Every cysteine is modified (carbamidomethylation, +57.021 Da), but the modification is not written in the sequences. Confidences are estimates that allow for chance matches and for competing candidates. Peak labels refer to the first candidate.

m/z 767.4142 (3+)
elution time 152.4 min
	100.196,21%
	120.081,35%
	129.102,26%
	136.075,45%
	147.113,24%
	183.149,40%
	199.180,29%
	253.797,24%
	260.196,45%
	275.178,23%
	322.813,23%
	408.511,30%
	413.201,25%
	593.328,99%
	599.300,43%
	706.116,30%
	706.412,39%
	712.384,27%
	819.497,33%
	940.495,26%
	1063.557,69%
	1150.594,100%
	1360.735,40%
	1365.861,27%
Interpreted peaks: none made
Call: no reliable match
Precursor neutral mass: 2299.221 Da

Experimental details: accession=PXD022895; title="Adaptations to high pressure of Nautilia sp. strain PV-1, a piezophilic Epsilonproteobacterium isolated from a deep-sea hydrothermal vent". The origin of the sample is Nautilia sp. PV-1. Sample details: strain: PV-1; material: cells; genome: NZ_CP026530. The proteins underwent trypsin digestion. Source instrument: Q Exactive HF.